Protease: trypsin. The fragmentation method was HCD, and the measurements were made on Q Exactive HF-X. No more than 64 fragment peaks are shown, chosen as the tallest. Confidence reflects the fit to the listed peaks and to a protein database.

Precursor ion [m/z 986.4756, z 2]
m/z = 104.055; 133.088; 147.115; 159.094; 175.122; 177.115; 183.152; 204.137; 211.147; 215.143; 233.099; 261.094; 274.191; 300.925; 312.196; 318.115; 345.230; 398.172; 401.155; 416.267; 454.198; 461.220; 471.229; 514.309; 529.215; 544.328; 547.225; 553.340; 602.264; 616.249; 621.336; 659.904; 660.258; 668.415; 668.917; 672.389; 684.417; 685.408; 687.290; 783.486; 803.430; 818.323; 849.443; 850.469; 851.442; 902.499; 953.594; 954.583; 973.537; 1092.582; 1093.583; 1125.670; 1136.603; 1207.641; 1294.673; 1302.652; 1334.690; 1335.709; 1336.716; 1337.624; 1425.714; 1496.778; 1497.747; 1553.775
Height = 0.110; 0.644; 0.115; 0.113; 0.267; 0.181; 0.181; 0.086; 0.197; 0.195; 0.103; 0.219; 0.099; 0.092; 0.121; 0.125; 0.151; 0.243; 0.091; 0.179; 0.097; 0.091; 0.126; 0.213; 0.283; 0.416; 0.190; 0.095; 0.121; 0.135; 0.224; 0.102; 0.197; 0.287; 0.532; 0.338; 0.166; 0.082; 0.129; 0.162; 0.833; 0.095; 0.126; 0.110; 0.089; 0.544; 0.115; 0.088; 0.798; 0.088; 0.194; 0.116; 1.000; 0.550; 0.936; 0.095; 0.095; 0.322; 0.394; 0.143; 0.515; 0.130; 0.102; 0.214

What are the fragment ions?
y1 +R 175.122, y2 +V 274.191, y3 +A 345.230, y4 +A 416.267, y6 +GA 544.328, y7 +Q 672.389, y8 +M 803.430, y9 +V 902.499, y10 +A 973.537, y11 +Y 1136.603, y12 +A 1207.641, y13 +S 1294.673, y14 +M 1425.714, y16 +GA 1553.775, b2 +ME 261.094, b3 +G 318.115, b6 +TGA 547.225, b4-18 401.155, b6-18 529.215, b7-18 660.258, b9-18 818.323, a2 233.099, imm. M 104.055

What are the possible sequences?
MEGTGAMSAYAVMQGAAAVR 0.99

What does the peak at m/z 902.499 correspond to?
At m/z 902.499 the ion is y9, which denotes the last 9 residues (VMQGAAAVR), charge 1+.

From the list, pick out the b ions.
b2, b3 and b6.

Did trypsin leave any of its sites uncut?
There are none.